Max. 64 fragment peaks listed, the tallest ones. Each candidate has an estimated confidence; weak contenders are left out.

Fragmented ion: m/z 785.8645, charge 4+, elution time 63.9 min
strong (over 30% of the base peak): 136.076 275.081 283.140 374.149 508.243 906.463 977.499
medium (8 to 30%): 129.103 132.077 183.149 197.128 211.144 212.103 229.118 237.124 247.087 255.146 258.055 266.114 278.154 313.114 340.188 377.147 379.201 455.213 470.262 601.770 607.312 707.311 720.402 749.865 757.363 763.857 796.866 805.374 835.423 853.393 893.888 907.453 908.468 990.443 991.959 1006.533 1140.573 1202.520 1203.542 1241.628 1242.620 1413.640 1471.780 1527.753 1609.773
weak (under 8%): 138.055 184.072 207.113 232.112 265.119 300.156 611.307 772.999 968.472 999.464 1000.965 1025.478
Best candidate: NC(cam)VPLEDFGGHHPDPNLTYAADLVETMK
Estimated probability: 90%
Error: -2.9 ppm
Intensity explained: 61%
Protein match: Phosphoglucomutase-1 (PGM1, P36871)
Position in protein: 250-277
Organism: Homo sapiens
Measured neutral mass: 3139.429 Da
Peak identities: 275.081 -> b2+ | 136.076 -> Imm-Y | 374.149 -> b3+ | 906.463 -> y8+ | 977.499 -> y9+ | 508.243 -> y4+ | 835.423 -> y7+ | 607.312 -> y5+ | 183.149 -> PL-CO internal | 455.213 -> PLED internal | 379.201 -> y3+ | 1202.520 -> b22-NH3++ | 211.144 -> PL internal | 1140.573 -> y10+ | 893.888 -> b16++ | 212.103 -> PN internal | 720.402 -> y6+ | 278.154 -> y2+ | 247.087 -> a2+ | 340.188 -> PLE internal | 237.124 -> TY-CO internal | 377.147 -> DFGG internal | 229.118 -> DL internal | 757.363 -> y27++++ | 129.103 -> y1-H2O+ | 1241.628 -> y11+ | 258.055 -> b2-NH3+ | 991.959 -> b18-H2O++ | 197.128 -> VP internal | 1000.965 -> b18++ | 265.119 -> TY internal | 300.156 -> ADL internal

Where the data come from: Organism(s): Homo sapiens. Experimental condition: clinical group: histologically normal; time: adult; material: monocytes; extract: basic reversed-phase peptide fractionation; method: basic reversed-phase fractionation, LTQ Orbitrap Elite; fraction: 12. The spectra were recorded with HCD fragmentation.